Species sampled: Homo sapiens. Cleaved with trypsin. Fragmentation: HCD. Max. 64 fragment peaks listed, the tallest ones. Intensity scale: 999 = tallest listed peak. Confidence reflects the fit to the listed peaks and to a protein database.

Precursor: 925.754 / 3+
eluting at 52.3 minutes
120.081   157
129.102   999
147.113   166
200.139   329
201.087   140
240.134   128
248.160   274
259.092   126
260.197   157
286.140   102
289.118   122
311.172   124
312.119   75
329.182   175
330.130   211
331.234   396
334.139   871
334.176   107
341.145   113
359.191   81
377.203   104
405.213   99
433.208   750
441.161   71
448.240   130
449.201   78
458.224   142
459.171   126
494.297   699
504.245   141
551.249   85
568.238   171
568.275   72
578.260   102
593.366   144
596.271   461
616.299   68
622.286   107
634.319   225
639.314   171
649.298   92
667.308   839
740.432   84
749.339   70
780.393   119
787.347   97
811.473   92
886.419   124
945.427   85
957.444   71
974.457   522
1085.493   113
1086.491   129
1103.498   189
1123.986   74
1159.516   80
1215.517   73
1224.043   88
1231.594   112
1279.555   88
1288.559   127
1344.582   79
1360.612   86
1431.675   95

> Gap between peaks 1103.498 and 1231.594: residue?
For a gap of 128.096, the match is lysine (K), with residue mass 128.095.

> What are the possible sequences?
1. AKEEAEEVAEEEAEKEPQDWAETK - 99%

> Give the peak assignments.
[(147.113, "y1"), (248.160, "y2"), (377.203, "y3"), (448.240, "y4"), (634.319, "y5"), (749.339, "y6"), (974.457, "y8"), (1103.498, "y9"), (1231.594, "y10"), (616.299, "y10++"), (1431.675, "y12"), (945.427, "y16++"), (1159.516, "y20++"), (1224.043, "y21++"), (1288.559, "y22++"), (200.139, "b2"), (329.182, "b3"), (458.224, "b4"), (787.347, "b7"), (886.419, "b8"), (957.444, "b9"), (1086.491, "b10"), (1344.582, "b12"), (129.102, "y1-H2O"), (359.191, "y3-H2O"), (1085.493, "y9-H2O"), (1279.555, "y22-H2O++"), (311.172, "b3-H2O"), (312.119, "internal-EEA-H2O"), (330.130, "internal-EEA"), (341.145, "internal-PQD"), (459.171, "internal-EEAE")]

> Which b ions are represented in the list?
b2, b3, b4, b7, b8, b9, b10 and b12.